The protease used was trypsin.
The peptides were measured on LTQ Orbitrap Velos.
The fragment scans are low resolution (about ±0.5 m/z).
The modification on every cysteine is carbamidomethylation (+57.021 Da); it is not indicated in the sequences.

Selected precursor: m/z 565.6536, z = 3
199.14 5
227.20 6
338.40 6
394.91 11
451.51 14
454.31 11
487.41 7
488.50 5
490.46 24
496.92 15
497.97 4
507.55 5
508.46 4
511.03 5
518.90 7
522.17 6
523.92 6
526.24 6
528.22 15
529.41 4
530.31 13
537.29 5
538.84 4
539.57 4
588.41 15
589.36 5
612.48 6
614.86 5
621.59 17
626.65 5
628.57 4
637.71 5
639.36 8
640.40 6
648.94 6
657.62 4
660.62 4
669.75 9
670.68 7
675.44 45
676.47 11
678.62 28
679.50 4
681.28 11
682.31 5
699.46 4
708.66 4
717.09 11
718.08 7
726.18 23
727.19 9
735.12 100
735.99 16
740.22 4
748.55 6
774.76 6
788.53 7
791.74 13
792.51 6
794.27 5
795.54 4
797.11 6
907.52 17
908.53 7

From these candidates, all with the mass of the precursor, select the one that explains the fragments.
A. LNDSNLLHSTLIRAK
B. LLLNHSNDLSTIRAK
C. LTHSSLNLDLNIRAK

Select B (LLLNHSNDLSTIRAK). Matched b and y ions per candidate: 10 for A, 16 for B and 6 for C.

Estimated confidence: 0.99
Peak assignments: b2 227.20; y7++ 394.91; b4 or b8++ 454.31; y4 487.41; y13+++ 490.46; y14+++ 528.22; y5 588.41; y5 M+1 589.36; y11++ 621.59; y6 675.44; y6 M+1 676.47; y12++ 678.62; y13++ 735.12; y7 788.53; y14++ 791.74; b8 907.52; b8 M+1 908.53